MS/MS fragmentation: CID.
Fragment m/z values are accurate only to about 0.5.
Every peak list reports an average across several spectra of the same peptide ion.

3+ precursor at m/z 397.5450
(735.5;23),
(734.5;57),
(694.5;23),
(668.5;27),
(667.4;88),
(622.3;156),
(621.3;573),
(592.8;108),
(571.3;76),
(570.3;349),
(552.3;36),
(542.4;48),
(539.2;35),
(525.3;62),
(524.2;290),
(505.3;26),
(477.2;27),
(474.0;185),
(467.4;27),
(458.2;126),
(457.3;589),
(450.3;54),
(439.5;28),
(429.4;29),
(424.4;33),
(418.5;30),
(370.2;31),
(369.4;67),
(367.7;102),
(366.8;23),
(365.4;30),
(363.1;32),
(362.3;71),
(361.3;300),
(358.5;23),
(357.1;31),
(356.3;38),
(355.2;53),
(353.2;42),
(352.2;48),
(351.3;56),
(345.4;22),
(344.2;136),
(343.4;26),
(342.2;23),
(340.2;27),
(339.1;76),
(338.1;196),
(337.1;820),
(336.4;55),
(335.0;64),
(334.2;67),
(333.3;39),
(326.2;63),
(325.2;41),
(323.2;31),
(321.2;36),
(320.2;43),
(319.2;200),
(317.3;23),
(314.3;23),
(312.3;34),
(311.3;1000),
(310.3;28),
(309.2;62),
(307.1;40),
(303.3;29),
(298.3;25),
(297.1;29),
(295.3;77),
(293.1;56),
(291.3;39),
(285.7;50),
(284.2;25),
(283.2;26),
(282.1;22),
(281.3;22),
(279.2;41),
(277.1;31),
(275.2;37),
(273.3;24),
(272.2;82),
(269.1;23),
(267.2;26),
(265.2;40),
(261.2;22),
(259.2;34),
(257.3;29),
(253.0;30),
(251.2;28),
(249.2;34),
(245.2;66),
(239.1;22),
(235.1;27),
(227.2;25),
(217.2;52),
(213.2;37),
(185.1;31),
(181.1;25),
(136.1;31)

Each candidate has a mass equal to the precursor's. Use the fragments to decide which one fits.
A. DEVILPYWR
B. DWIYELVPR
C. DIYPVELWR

A: DEVILPYWR.

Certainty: high
Peak annotations: 136.1 [immonium Y] | 245.2 [b2] | 311.3 [y4^2] | 344.2 [b3] | 361.3 [y2] | 362.3 [y2 M+1] | 367.7 [y5^2] | 457.3 [b4] | 458.2 [b4 M+1] | 474.0 [y7^2] | 524.2 [y3] | 525.3 [y3 M+1] | 570.3 [b5] | 571.3 [b5 M+1] | 621.3 [y4] | 622.3 [y4 M+1] | 667.4 [b6] | 668.5 [b6 M+1] | 734.5 [y5] | 735.5 [y5 M+1]